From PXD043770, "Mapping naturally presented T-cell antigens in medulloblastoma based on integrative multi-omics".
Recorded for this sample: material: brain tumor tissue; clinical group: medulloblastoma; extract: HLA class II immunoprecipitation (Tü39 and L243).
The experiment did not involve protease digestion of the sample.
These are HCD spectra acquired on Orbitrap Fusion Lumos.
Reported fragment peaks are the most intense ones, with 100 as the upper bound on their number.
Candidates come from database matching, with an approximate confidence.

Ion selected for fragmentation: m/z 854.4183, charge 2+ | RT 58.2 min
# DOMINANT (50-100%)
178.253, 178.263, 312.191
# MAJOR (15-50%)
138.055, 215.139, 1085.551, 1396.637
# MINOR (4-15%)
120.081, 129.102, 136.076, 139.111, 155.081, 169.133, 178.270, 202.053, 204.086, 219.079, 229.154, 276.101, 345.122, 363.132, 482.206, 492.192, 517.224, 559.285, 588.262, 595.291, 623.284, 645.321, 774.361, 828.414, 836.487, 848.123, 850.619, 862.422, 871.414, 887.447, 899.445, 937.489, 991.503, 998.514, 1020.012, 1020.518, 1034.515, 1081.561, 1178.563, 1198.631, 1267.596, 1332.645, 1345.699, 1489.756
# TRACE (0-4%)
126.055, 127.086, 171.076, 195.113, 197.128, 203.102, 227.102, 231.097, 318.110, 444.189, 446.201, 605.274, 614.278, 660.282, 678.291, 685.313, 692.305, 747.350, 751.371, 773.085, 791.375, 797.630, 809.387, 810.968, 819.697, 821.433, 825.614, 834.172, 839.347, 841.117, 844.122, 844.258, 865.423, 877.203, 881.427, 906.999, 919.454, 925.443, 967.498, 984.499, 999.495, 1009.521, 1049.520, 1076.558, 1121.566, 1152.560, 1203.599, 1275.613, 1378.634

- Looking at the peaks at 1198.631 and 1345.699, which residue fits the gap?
  Delta = 147.068; match: phenylalanine (F) (residue mass 147.068).

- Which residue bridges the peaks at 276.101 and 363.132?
  It works out to 87.031, which fits serine (S) (residue mass 87.032).

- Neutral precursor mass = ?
  A neutral mass of 1706.822 Da follows from (m/z − 1.00728) × 2.

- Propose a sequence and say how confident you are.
  AM(+15.99)GSFLSVAKGSDEPPV
Certainty: very strong, 99%

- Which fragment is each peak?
  120.081 [imm. F], 155.081 [b2-CH4SO], 195.113 [int(PP)], 197.128 [y2-H2O], 215.139 [y2], 219.079 [b2], 227.102 [int(EP)], 276.101 [b3], 312.191 [y3], 345.122 [b4-H2O], 363.132 [b4], 446.201 [b5-CH4SO], 492.192 [b5-H2O], 559.285 [b6-CH4SO], 595.291 [a6], 605.274 [b6-H2O], 623.284 [b6], 692.305 [b7-H2O], 747.350 [b15 2+], 791.375 [b8-H2O], 809.387 [b8], 828.414 [y8], 881.427 [y9-H2O], 899.445 [y9], 998.514 [y10], 1085.551 [y11], 1152.560 [b12], 1198.631 [y12], 1203.599 [b13-CH4SO], 1267.596 [b13], 1332.645 [b14-CH4SO], 1345.699 [y13], 1378.634 [b14-H2O], 1396.637 [b14], 1489.756 [y15]

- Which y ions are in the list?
  y2, y3, y8, y9, y10, y11, y12, y13 and y15.

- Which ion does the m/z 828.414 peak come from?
  The signal at m/z 828.414 corresponds to y8, namely the last 8 residues (KGSDEPPV), charge 1+.

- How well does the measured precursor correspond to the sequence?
  Calc. m/z 854.4165, error +2.1 ppm.